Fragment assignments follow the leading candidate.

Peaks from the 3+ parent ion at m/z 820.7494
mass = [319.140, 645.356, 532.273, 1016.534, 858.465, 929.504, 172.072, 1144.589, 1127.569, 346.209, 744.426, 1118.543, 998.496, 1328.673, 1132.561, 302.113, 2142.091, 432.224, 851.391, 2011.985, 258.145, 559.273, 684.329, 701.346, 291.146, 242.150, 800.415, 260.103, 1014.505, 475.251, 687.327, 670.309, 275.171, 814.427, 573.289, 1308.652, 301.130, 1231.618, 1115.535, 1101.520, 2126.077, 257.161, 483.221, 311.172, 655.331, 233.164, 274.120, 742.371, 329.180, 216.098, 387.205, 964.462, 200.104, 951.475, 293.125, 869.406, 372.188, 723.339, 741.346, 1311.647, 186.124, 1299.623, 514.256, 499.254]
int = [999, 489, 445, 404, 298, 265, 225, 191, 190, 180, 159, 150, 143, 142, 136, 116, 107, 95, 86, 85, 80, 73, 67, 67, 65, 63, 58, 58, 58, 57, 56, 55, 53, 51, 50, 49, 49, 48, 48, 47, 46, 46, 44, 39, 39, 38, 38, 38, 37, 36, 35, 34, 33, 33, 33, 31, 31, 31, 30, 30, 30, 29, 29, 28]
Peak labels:
y2	275.171
y3	346.209
y4	475.251
y5	532.273
y6	645.356
y7	744.426
y8	858.465
y9	929.504
y10	1016.534
y11	1144.589
y12	1231.618
y13	1328.673
y20	2142.091
b2	172.072
b3	319.140
b4	432.224
b10	1132.561
y2-H2O	257.161
y2-NH3	258.145
y3-NH3	329.180
y11-NH3	1127.569
y13-NH3	1311.647
y19-NH3	2011.985
b3-H2O	301.130
b3-NH3	302.113
b10-NH3	1115.535
b12-NH3	1299.623
a3	291.146
int(AQ)	200.104
int(QS)	216.098
int(IQ)	242.150
int(SANV)	372.188
Match: NGFIQSLKD[+14.0157]DPSQSANVLGEAQK (less likely, 35%); else NGFIQSLKDD[+14.0157]PSQSANVLGEAQK (less likely, 35%); else NGFIQSLK[+14.0157]DDPSQSANVLGEAQK (less likely, 15%)
These differ only in where the modification sits.
Taxon: Staphylococcus aureus; Observed mass: 2459.226 Da

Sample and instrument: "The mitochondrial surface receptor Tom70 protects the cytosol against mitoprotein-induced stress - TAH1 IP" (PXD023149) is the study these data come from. Species of origin: Saccharomyces cerevisiae. The study examines how the mitochondrial outer membrane receptor Tom70 recruits cytosolic chaperones and protects the cytosol from mitochondrial precursor stress. This dataset is a GFP-Trap co-immunoprecipitation of a Tah1-related bait from yeast lysates analysed by LC-MS/MS to identify interaction partners. Conditions of this sample: material: cell lysate; extract: GFP-Trap immunoprecipitate. Proteolysis was carried out with trypsin. Spectrometer: Q Exactive HF. Note that fragments of known charge are reported as if singly charged.